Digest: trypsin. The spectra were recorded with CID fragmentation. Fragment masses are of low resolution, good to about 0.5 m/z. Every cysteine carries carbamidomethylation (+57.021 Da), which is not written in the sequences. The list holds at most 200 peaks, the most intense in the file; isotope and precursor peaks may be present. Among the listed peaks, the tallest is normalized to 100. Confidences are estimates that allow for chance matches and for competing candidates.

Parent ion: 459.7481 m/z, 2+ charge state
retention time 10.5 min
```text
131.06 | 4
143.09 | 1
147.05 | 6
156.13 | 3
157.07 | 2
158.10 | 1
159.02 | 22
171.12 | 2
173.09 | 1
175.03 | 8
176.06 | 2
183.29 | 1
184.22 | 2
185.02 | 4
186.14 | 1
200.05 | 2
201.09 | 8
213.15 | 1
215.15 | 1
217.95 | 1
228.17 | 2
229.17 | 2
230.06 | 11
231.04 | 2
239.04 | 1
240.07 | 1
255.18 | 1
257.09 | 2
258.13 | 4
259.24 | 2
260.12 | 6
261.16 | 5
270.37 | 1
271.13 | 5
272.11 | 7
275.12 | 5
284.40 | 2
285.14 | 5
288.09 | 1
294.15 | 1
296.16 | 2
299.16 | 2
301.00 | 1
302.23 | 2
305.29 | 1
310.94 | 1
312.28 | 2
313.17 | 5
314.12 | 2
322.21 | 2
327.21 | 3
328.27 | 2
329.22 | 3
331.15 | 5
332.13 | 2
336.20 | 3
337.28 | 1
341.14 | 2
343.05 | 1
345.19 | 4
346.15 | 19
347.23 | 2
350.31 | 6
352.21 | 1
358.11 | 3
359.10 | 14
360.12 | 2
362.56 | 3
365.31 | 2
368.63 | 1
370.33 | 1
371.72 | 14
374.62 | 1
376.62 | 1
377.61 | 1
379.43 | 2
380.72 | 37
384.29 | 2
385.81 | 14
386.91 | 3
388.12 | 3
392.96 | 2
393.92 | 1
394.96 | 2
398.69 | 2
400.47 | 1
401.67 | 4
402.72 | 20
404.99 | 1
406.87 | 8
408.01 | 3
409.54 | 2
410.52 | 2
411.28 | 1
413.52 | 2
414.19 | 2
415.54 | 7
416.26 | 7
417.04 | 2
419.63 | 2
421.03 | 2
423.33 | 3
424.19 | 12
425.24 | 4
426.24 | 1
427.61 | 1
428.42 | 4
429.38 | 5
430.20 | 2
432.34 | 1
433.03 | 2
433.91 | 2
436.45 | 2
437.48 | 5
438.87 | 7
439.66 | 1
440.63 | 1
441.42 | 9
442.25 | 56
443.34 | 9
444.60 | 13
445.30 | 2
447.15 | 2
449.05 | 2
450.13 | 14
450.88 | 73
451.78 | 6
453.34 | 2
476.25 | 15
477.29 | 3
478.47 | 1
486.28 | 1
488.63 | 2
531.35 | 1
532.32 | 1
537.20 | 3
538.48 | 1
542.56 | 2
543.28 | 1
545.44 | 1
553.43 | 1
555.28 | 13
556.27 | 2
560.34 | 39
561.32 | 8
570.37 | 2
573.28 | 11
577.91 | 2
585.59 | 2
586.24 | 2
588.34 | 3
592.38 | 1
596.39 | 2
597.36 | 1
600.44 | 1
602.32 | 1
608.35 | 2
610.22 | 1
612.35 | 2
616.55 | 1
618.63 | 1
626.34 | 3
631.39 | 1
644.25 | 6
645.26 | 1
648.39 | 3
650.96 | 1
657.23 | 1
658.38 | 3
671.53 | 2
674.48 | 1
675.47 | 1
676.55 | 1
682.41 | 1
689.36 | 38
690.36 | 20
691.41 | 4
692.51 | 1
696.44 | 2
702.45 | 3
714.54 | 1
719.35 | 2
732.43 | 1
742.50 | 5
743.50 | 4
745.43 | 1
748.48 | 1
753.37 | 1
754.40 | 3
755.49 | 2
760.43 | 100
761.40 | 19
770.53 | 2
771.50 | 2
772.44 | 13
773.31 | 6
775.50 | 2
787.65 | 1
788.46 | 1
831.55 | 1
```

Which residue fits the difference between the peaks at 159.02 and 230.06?
The difference is 71.04, which corresponds to alanine (A), residue mass 71.04.

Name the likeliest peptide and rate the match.
SAAETIAQK 99%

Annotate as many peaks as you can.
y(1) 147.05; y(2) 275.12; y(3) 346.15; y(5) 560.34; y(6) 689.36; y(7) 760.43; y(7) 2+ 380.72; b(2) 159.02; b(3) 230.06; b(4) 359.10; b(6) 573.28; b(7) 644.25; b(8) 772.44; y(2)-NH3 258.13; y(7)-H2O 2+ 371.72; b(6)-H2O 555.28; b(7)-H2O 626.34; b(8)-H2O 754.40; a(2) 131.06; y(4)-NH3 or b(5)-H2O 442.25; precursor-H2O 2+ 450.88; b(4) isotope 360.12; b(6)-H2O isotope 556.27; y(5) isotope 561.32; b(7) isotope 645.26; y(6) isotope 690.36; y(7) isotope 761.40; b(8) isotope 773.31

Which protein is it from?
Pyruvate dehydrogenase E1 component subunit alpha (pdhA, P21881), residues 217 to 225.

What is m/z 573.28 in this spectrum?
m/z 573.28 represents b(6), namely the first 6 residues (SAAETI), charge 1+.

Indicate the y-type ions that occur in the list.
y1, y2, y3, y5, y6 and y7.

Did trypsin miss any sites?
None.